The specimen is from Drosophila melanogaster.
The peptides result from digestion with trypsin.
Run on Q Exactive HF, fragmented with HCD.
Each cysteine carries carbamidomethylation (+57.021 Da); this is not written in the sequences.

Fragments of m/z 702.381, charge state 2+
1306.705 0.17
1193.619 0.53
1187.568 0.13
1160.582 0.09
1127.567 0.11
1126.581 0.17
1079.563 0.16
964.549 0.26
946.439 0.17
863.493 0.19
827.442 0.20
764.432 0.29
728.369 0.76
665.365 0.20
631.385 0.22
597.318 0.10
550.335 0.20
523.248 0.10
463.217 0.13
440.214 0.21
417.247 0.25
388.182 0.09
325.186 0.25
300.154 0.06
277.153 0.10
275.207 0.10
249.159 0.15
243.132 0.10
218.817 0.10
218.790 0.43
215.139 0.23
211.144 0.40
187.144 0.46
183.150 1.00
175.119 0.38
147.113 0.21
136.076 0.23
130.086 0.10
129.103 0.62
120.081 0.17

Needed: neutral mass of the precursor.
The calculation (m/z − 1.00728) × 2 returns 1402.747 Da.

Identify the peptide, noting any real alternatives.
PLNDTVVDQFKK
ID confidence: secure

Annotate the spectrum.
immonium F 120.081 | y1-H2O 129.103 | y1-NH3 130.086 | y1 147.113 | a2 183.150 | b2 211.144 | y2 275.207 | b3 325.186 | b4 440.214 | b5-H2O 523.248 | y4 550.335 | y10++ 597.318 | y5 665.365 | y6 764.432 | y7 863.493 | y8 964.549 | y9 1079.563 | y10 1193.619 | y11 1306.705

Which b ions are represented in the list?
b2, b3 and b4.

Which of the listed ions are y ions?
y1, y2, y4, y5, y6, y7, y8, y9, y10 and y11.

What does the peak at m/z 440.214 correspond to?
m/z 440.214: b4, the first 4 residues (PLND), charge 1+.